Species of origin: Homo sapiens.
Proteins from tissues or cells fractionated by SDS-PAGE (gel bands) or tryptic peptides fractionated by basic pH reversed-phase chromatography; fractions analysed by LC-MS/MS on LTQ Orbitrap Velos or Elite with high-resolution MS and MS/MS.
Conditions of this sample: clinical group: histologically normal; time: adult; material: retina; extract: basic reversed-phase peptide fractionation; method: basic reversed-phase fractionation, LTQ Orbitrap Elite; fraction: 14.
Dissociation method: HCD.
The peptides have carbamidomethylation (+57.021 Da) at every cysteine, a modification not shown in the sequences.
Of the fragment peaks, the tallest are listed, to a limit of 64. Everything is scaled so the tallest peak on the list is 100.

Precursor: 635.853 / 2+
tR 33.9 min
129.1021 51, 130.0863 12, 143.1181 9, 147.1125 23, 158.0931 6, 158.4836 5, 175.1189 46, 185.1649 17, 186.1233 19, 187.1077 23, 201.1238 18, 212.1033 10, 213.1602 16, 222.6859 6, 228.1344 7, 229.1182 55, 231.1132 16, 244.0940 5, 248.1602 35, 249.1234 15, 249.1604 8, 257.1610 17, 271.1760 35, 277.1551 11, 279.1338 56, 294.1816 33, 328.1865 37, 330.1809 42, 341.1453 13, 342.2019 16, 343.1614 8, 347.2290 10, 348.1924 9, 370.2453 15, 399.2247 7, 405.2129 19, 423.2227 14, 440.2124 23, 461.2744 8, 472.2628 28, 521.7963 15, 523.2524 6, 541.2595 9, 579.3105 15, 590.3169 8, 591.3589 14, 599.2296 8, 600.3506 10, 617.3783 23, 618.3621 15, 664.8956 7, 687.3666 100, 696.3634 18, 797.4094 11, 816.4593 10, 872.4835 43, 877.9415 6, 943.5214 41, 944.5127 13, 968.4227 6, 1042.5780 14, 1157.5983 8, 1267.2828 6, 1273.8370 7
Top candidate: IDVAGKPNEVTK - 99%
Calculated monoisotopic mass: 1269.6929 Da
Matched intensity: 47%
Bond coverage: 9 of 11
Taxon: Homo sapiens
Measured neutral mass: 1269.691 Da
Assigned peaks: 687.3666 [y6+] | 229.1182 [b2+] | 129.1021 [y1-H2O+] | 872.4835 [y8+] | 943.5214 [y9+] | 328.1865 [b3+] | 248.1602 [y2+] | 472.2628 [y9++] | 147.1125 [y1+] | 440.2124 [internal-PNEV] | 201.1238 [a2+] | 257.1610 [internal-AGK] | 579.3105 [y11++] | 521.7963 [y10++] | 341.1453 [internal-PNE] | 130.0863 [y1-NH3+] | 347.2290 [y3+] | 541.2595 [internal-PNEVT] | 343.1614 [internal-NEV] | 590.3169 [y5+] | 399.2247 [b4+] | 228.1344 [internal-VAG]